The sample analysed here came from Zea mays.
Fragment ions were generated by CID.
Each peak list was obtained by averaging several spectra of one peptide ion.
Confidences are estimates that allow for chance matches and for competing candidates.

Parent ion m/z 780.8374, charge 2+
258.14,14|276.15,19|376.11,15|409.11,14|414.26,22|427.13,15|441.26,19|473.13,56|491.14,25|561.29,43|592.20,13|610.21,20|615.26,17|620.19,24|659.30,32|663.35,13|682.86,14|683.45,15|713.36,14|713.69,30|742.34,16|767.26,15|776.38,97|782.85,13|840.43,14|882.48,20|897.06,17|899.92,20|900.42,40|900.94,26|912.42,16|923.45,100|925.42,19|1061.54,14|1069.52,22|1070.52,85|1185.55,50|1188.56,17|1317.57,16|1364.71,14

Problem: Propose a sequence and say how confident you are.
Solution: {"EDMDFFNTWVEK": 0.99}

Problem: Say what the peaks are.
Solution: y2-H2O at 258.14; y2 at 276.15; b3 at 376.11; b4-H2O at 473.13; b4 at 491.14; y4 at 561.29; b5-H2O at 620.19; b6-H2O at 767.26; y6 at 776.38; y7 at 923.45; y8 at 1070.52; y9 at 1185.55

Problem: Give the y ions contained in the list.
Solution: y2, y4, y6, y7, y8 and y9.

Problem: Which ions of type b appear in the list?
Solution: b3 and b4.